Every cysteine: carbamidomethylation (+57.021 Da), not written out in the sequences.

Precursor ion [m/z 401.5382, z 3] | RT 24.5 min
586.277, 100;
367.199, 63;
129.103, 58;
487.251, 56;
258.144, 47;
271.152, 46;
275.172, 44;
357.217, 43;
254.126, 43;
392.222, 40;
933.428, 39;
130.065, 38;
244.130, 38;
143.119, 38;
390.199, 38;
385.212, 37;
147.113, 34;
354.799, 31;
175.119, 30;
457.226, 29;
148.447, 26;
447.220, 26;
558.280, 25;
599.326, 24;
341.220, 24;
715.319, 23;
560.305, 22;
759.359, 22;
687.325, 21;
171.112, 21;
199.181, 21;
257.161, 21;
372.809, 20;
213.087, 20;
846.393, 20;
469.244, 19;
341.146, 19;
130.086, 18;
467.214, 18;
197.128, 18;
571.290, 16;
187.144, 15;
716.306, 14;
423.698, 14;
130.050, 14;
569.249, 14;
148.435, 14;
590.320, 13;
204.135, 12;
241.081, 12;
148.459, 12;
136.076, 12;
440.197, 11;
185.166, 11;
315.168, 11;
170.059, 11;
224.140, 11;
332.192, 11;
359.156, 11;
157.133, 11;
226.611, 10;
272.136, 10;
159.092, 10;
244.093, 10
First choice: VAVSSCSSHIR
Assignment confidence: 99%
PTMs: only the fixed ones
Elemental formula: C48H83N17O17S
Mass error: +4.5 ppm
Explained intensity: 17%
Cleavages seen: 6 of 10
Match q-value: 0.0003
Measured neutral mass: 1201.593 Da
Residues whose order the peaks leave open: V1-A2, S7-I10
What each peak is: 143.119 [a(2)]; 171.112 [b(2)]; 175.119 [y(1)]; 357.217 [b(4)]; 423.698 [y(7)²⁺]; 467.214 [y(8)²⁺]; 599.326 [y(5)]; 759.359 [y(6)]; 846.393 [y(7)]; 933.428 [y(8)]

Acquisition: Enzyme: trypsin. Fragmentation by HCD; spectra measured on Orbitrap Fusion Lumos.